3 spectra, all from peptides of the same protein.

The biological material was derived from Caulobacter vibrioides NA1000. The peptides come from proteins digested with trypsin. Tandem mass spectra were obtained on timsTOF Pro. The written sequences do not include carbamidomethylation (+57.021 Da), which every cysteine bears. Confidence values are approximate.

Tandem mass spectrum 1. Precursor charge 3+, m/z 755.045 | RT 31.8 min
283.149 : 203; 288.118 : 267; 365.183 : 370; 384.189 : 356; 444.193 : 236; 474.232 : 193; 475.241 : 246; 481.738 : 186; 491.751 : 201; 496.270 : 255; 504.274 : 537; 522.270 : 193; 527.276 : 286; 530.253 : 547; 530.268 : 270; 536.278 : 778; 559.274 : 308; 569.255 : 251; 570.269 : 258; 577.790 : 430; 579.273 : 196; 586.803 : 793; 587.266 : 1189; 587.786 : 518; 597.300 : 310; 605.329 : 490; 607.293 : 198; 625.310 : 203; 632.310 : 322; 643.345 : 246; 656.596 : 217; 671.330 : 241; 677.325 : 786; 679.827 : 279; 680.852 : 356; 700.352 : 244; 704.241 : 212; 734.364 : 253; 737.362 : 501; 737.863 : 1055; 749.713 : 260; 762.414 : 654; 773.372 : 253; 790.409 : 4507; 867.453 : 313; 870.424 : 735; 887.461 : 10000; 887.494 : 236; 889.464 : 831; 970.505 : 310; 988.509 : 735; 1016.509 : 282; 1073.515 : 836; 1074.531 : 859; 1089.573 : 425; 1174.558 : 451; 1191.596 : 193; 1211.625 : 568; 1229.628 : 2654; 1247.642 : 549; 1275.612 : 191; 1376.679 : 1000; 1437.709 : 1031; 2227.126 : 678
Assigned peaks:
504.274 y4+
605.329 y5+
1016.509 y9+
1073.515 y10+
1174.558 y11+
587.786 y11++
1275.612 y12+
867.453 y16++
530.253 b6+
677.325 b7+
790.409 b8+
887.461 b9+
988.509 b10+
1089.573 b11+
1247.642 b13+
1376.679 b14+
737.362 b15++
579.273 y11-NH3++
384.189 b4-H2O+
773.372 b8-NH3+
870.424 b9-NH3+
970.505 b10-H2O+
536.278 b11-H2O++
586.803 b12-H2O++
1229.628 b13-H2O+
679.827 b14-H2O++
762.414 a8+
288.118 internal-TGE
587.266 internal-PTTTGE
Top hit: KSGEGAFLPTTTGEPANTSLER
Reliability: 99%

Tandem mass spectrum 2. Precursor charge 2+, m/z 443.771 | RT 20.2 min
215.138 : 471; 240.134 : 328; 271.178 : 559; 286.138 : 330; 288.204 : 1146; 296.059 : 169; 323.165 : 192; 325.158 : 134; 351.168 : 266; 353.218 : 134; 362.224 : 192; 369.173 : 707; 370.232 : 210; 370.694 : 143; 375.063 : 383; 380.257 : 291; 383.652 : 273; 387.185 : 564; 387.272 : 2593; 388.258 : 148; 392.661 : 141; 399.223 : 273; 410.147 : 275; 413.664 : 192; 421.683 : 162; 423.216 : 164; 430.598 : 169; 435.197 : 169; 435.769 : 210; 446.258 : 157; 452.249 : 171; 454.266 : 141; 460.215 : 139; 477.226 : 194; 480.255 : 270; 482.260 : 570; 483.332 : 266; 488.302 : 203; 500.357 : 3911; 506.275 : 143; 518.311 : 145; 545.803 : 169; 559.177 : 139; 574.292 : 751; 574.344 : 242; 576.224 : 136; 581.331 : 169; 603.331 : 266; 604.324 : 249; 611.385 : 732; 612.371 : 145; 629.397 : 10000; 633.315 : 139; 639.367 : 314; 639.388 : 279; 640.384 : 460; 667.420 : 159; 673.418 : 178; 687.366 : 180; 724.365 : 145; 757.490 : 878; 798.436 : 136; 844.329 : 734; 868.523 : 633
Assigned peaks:
288.204 y2+
387.272 y3+
500.357 y4+
629.397 y5+
757.490 y6+
387.185 b3+
271.178 y2-NH3+
483.332 y4-NH3+
611.385 y5-H2O+
612.371 y5-NH3+
240.134 b2-H2O+
369.173 b3-H2O+
482.260 b4-H2O+
581.331 b5-H2O+
Top hit: EKELVLR
Reliability: 99%

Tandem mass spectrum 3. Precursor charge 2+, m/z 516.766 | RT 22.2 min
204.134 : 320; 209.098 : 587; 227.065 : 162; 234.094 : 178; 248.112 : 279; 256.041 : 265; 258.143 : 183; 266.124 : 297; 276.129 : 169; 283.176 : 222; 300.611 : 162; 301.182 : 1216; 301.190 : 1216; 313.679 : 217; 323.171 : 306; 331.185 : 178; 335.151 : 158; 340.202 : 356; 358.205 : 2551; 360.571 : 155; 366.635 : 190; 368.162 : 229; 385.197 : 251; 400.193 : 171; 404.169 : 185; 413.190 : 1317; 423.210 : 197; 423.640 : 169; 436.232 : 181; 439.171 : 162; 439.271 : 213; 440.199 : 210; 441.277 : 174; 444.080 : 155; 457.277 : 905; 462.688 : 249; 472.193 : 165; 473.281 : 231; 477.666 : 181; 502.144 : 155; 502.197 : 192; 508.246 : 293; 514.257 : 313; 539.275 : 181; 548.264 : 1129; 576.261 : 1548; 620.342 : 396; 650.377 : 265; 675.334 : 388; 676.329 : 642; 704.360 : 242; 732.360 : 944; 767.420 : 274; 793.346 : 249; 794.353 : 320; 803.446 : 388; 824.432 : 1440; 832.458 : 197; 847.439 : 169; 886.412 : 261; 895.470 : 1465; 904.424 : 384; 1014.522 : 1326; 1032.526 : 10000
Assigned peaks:
204.134 y2+
301.190 y3+
358.205 y4+
457.277 y5+
620.342 y6+
767.420 y7+
824.432 y8+
895.470 y9+
266.124 b3+
413.190 b4+
576.261 b5+
675.334 b6+
732.360 b7+
886.412 b9+
283.176 y3-H2O+
248.112 b3-H2O+
385.197 a4+
548.264 a5+
508.246 prec-NH3++
1032.526 prec+
368.162 internal-GFY
Top hit: HAGFYVGPGK
Reliability: 99%

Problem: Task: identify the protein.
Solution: TIGR02594 family protein (CCNA_03348, A0A0H3CBC8).

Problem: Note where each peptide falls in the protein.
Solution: EKELVLR (33-39), KSGEGAFLPTTTGEPANTSLER (137-158), HAGFYVGPGK (273-282).

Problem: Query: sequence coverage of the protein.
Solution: 39 of 318 residues (12%).